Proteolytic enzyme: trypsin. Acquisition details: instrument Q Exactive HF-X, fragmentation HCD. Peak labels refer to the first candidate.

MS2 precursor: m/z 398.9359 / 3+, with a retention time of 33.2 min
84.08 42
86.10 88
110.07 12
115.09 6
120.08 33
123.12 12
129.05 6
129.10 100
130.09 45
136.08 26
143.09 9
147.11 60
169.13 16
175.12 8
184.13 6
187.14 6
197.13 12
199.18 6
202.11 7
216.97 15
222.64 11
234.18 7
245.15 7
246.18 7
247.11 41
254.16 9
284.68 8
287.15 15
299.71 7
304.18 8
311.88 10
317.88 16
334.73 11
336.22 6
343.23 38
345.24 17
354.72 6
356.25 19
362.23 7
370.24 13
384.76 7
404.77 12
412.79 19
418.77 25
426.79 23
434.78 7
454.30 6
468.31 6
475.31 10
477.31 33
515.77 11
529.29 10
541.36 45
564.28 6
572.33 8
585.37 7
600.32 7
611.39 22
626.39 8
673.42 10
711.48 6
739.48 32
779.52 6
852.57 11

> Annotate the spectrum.
y1 +K (147.11), y2 +V (246.18), y3 +P (343.23), y7(2+) (412.79), y8(2+) +E (477.31), y9(2+) +K (541.36), b5 (626.39), b6 +L (739.48), b6(2+) (370.24), b7 +I (852.57), b7(2+) (426.79), b8(2+) +P (475.31), y1-18 (129.10), y1-17 (130.09), y8-18(2+) (468.31), immonium K-17 (84.08), immonium L/I (86.10)

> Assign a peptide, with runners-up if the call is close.
LKERVLIPVK (prob. 99%)